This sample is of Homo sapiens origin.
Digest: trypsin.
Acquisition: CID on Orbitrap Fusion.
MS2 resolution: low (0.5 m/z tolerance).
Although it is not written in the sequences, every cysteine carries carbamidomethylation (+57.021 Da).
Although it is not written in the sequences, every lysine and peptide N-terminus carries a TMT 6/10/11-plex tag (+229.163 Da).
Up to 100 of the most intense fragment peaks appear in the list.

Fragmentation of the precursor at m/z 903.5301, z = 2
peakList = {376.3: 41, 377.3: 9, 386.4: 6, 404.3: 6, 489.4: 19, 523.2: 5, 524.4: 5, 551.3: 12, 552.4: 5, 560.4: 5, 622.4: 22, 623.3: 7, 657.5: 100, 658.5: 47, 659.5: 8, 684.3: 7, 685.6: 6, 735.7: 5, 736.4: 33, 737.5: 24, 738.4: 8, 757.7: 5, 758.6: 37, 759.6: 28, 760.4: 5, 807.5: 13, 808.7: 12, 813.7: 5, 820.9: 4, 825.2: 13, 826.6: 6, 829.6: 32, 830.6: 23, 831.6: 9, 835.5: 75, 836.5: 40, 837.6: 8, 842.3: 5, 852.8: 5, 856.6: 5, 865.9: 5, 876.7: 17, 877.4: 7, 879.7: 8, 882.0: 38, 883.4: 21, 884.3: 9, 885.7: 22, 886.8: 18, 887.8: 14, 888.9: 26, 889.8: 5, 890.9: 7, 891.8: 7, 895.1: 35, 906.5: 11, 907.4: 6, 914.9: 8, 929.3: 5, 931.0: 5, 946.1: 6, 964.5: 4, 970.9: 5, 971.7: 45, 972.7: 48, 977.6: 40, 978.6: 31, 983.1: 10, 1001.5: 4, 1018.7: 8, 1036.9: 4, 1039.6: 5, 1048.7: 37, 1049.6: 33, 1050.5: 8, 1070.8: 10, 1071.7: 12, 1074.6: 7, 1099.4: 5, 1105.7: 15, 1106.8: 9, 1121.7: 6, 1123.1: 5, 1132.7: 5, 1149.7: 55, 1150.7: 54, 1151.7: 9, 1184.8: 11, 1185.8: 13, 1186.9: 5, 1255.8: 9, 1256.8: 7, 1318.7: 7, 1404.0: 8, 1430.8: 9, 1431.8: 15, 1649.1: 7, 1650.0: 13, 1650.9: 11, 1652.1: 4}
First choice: SSFANVAAATPAIK [99%]
PTMs: only the fixed ones; Calculated monoisotopic mass: 1805.0453 Da; Organism: Homo sapiens; Neutral mass: 1805.046 Da; Order not shown by the fragments: S1-S2
Assignments:
489.4 y2+ +IK
560.4 y3+ +A
657.5 y4+ +P
758.6 y5+ +T
829.6 y6+ +A
971.7 y8+ +AA
1070.8 y9+ +V
1184.8 y10+ +N
1255.8 y11+ +A
404.3 b2+ +SS
551.3 b3+ +F
622.4 b4+ +A
736.4 b5+ +N
835.5 b6+ +V
906.5 b7+ +A
977.6 b8+ +A
1048.7 b9+ +A
1149.7 b10+ +T
1430.8 b13+ +PAI
386.4 b2-H2O+
1132.7 b10-NH3+
807.5 a6+
1121.7 a10+
376.3 y1+ or a2+
552.4 b3+ isotope
623.3 b4+ isotope
658.5 y4+ isotope
836.5 b6+ isotope
907.4 b7+ isotope
978.6 b8+ isotope
1256.8 y11+ isotope